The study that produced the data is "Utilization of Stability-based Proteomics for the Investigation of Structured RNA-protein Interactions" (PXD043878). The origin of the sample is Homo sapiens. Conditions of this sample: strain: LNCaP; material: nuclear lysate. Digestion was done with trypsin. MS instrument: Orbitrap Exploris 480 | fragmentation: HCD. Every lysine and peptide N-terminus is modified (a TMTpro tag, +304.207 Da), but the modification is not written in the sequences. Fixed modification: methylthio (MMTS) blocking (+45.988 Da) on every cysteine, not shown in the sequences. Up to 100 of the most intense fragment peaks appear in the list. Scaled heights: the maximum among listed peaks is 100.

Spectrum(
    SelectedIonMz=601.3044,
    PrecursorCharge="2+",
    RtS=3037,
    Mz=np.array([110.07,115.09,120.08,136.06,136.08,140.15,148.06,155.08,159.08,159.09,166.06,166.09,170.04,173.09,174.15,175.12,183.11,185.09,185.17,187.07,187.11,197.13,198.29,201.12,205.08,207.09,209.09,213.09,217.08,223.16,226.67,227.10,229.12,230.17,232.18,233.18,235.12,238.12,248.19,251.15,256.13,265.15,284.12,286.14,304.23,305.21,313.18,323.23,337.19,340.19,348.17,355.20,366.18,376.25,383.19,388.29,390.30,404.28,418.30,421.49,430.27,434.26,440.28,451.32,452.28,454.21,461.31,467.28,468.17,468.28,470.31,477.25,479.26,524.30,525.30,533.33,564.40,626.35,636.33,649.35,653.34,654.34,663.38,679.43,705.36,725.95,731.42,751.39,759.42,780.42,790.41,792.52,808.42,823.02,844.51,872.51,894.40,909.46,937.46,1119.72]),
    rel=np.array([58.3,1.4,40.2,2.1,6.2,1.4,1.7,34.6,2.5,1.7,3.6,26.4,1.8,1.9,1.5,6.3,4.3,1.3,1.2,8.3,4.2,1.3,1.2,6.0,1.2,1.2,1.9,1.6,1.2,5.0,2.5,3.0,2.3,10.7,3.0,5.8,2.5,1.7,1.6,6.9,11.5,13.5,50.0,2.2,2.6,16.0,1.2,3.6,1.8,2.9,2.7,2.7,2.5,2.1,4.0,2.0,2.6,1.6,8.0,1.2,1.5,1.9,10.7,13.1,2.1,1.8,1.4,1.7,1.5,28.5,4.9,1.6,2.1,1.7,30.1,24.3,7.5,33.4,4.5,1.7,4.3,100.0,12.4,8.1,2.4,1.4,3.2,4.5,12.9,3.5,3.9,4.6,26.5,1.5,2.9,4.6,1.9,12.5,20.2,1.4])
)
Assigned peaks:
  120.08 imm. F
  136.08 imm. Y
  155.08 PG internal
  159.08 GE-28 internal
  166.09 y1
  187.07 GE internal
  201.12 EV-28 internal
  209.09 EP-18 internal
  227.10 EP internal
  229.12 EV internal
  265.15 y2
  284.12 GEP internal
  286.14 GEV internal
  305.21 intact tag
  383.19 PGEV internal
  440.28 a1
  468.28 b1
  525.30 b2
  626.35 a3
  636.33 b3-18
  654.34 b3
  751.39 b4
  780.42 a5
  790.41 b5-18
  808.42 b5
  909.46 a6
  937.46 b6
Peptide: YGEPGEVF (99%)
Mods: only the fixed ones; Theoretical neutral mass: 1200.5987 Da; Precursor error: -3.7 ppm; Share of listed intensity explained: 61%; Protein's organism: Homo sapiens; Observed mass: 1200.594 Da; Residues whose order the peaks leave open: none